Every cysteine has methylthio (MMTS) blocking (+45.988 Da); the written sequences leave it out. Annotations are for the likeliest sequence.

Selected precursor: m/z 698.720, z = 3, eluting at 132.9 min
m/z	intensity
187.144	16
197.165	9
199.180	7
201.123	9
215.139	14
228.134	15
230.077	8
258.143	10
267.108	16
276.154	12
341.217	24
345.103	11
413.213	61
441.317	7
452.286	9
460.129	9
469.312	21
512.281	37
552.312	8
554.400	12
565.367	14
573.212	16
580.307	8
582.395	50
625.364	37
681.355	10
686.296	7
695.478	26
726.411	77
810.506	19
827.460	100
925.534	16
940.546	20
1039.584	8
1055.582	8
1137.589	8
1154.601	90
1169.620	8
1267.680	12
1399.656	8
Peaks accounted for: [(276.15, "y2"), (413.21, "y3"), (512.28, "y4"), (625.36, "y5"), (726.41, "y6"), (827.46, "y7"), (940.55, "y8"), (1169.62, "y11"), (1399.66, "y13"), (580.31, "y16^3"), (469.31, "b4"), (582.40, "b5"), (695.48, "b6"), (810.51, "b7"), (925.53, "b8"), (1039.58, "b10"), (1154.60, "b11"), (1267.68, "b12"), (258.14, "y2-18"), (452.29, "b4-17"), (565.37, "b5-17"), (441.32, "a4"), (554.40, "a5"), (187.14, "internal LT-28"), (215.14, "internal LT"), (228.13, "internal LN"), (230.08, "internal DGG"), (267.11, "internal HE"), (341.22, "internal LNL"), (345.10, "internal DDGG")]
Suggested sequence: KLNLILDDGGDLTTLVHEK (prob. 99%)
Mods: none; Formula: C92H156N24O31; Monoisotopic mass: 2093.1368 Da; Explained intensity: 89%; Cleavages seen: 14 of 18; Protein match: Adenosylhomocysteinase (SAH1, P39954); Position in protein: 127-145; Taxon: Saccharomyces cerevisiae; Order taken from the database: K1-N3, E18-K19

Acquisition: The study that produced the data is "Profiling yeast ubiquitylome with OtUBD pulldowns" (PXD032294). The material is from Saccharomyces cerevisiae. Proteins were digested with trypsin. The measurements were made on Q Exactive.